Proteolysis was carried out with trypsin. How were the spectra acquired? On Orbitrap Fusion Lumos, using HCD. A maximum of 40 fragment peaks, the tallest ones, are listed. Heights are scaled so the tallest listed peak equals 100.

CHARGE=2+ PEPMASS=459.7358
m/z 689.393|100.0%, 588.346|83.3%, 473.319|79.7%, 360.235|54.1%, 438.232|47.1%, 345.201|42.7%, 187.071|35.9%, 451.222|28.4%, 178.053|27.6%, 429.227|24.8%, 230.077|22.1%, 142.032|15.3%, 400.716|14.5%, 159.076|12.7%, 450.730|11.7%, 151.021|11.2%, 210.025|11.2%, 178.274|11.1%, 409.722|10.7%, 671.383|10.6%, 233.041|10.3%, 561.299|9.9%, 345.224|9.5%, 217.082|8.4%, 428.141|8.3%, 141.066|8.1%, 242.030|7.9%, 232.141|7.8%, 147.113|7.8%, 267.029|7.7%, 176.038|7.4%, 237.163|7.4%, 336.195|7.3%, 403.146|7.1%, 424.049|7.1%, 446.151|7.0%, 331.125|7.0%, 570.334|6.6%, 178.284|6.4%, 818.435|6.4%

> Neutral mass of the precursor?
Taking the proton mass 1.00728 off the m/z and then multiplying by 2 gives 917.457 Da.

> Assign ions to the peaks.
147.11 (y1 +K) | 360.24 (y3 +GR) | 473.32 (y4 +I) | 237.16 (y4²⁺) | 588.35 (y5 +D) | 689.39 (y6 +T) | 345.20 (y6²⁺) | 818.44 (y7 +E) | 409.72 (y7²⁺) | 230.08 (b2 +(carb)-GE) | 331.13 (b3 +T) | 446.15 (b4 +D) | 570.33 (y5-H2O) | 671.38 (y6-H2O) | 336.20 (y6-H2O²⁺) | 400.72 (y7-H2O²⁺) | 428.14 (b4-H2O) | 450.73 (precursor-H2O²⁺) | 451.22 (precursor-NH3²⁺) | 217.08 (int TD)

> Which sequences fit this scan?
1. (carb)-GETDIGRK: probable

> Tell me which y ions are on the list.
y1, y3, y4, y5, y6 and y7.

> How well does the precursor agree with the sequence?
By calculation the m/z is 459.7356, which means an error of +0.4 ppm.

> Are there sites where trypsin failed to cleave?
1 (after R7).